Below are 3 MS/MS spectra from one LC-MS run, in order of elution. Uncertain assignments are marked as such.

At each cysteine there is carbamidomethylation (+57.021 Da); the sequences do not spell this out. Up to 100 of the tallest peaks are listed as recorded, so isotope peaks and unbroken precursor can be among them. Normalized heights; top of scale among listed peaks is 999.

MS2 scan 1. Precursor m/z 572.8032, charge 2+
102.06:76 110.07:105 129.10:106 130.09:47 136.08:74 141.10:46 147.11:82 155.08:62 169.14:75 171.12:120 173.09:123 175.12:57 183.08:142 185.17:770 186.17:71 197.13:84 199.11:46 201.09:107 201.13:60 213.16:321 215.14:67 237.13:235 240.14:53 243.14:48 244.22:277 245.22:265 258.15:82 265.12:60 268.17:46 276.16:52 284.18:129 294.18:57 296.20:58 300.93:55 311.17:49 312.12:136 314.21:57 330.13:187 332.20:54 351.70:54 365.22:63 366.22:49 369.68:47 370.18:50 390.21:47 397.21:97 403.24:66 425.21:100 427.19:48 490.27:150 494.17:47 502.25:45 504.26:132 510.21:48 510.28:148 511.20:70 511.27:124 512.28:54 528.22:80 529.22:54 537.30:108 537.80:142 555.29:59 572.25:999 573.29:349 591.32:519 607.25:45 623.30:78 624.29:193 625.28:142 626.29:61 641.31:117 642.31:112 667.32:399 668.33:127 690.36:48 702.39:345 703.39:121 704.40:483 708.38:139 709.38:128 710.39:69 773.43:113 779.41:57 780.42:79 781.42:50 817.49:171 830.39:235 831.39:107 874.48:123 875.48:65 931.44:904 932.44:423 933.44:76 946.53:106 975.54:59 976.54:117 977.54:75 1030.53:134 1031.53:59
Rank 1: IVTYYNNTR picked at isotope +1 [99%]
Marked peaks: y1 (175.12), y4 (504.26), y5 (667.32), y6 (830.39), y7 (931.44), b2 (213.16), b3 (314.21), b3-H2O (296.20), a2 (185.17), imm(Y) (136.08), a2 13C (186.17), y5 13C (668.33), y6 13C (831.39), y7 13C (932.44), y7 13C2 (933.44)

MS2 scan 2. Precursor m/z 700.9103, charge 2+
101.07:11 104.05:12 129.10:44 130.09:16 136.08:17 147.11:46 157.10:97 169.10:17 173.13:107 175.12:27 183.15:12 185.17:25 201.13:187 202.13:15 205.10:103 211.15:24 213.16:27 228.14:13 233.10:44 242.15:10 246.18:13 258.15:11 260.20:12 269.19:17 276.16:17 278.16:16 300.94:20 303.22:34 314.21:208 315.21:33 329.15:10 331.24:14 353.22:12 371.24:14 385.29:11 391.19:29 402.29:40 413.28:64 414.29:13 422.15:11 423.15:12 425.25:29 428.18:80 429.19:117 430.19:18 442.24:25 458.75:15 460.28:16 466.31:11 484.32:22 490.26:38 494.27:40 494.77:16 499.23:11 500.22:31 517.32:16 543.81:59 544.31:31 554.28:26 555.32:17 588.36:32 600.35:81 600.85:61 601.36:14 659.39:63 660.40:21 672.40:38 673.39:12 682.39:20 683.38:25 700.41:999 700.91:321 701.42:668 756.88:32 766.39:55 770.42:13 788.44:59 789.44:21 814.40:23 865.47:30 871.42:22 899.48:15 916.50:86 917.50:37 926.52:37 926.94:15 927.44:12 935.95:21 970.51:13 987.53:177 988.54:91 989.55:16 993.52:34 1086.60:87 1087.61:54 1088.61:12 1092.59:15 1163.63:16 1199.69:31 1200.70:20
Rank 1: SIIVAQEAADRVK picked at isotope +1 [99%]
Marked peaks: y1 (147.11), y2 (246.18), y3 (402.29), y4 (517.32), y5 (588.36), y6 (659.39), y7 (788.44), y8 (916.50), y8 2+ (458.75), y9 (987.53), y9 2+ (494.27), y10 (1086.60), y10 2+ (543.81), y11 (1199.69), y11 2+ (600.35), b2 (201.13), b3 (314.21), b4 (413.28), b5 (484.32), y1-H2O (129.10), y1-NH3 (130.09), y7-H2O (770.42), y8-NH3 (899.48), y9-NH3 (970.51), b5-H2O (466.31), a2 (173.13), a4 (385.29), parent 2+ (700.41), internal IV-CO (185.17), internal IV (213.16), internal AQE (329.15), imm(Q) (101.07), b2 13C (202.13), b3 13C (315.21), b4 13C (414.29), y9 2+ 13C (494.77), y10 2+ 13C (544.31), y11 2+ 13C (600.85), y11 2+ 13C2 (601.36), y6 13C (660.40), parent 2+ 13C (700.91), y7 13C (789.44), y8 13C (917.50), y9 13C (988.54), y9 13C2 (989.55), y10 13C (1087.61), y10 13C2 (1088.61), y11 13C (1200.70)

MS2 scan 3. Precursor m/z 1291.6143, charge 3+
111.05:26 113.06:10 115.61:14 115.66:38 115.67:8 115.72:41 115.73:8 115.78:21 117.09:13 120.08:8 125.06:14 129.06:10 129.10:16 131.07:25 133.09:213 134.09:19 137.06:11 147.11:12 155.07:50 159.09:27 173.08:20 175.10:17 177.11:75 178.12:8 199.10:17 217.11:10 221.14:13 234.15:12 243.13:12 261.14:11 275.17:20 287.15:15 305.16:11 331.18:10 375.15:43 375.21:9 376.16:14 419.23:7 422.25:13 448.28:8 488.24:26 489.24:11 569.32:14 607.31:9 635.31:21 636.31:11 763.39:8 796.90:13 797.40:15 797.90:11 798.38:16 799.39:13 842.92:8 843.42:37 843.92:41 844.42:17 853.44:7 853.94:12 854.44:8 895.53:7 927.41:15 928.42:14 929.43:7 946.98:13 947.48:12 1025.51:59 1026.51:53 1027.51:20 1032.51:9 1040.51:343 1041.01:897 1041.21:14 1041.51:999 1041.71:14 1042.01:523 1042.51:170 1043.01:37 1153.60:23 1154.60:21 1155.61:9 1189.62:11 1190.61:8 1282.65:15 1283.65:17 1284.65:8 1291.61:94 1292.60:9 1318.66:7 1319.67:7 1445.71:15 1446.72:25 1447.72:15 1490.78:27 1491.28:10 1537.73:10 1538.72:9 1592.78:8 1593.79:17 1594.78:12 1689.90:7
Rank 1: AFETGLMSLSHSEFPTDTYYFQEGQQLDAETISK picked at isotope +2 [60%]
Marked peaks: y1 (147.11), y2 (234.15), y4 (448.28), y7 (763.39), y11 (1189.62), y12 (1318.66), y13 (1446.72), y14 (1593.79), y14 2+ (797.40), b14 (1537.73), y1-H2O (129.10), imm(F) (120.08), y14 2+ 13C (797.90), y11 13C (1190.61), y12 13C (1319.67), y13 13C (1447.72), b14 13C (1538.72), y14 13C (1594.78)

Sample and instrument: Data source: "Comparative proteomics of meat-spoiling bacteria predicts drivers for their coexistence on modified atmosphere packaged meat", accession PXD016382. Proteins were proteolysed with trypsin. Spectra were recorded on Q Exactive HF-X using HCD fragmentation.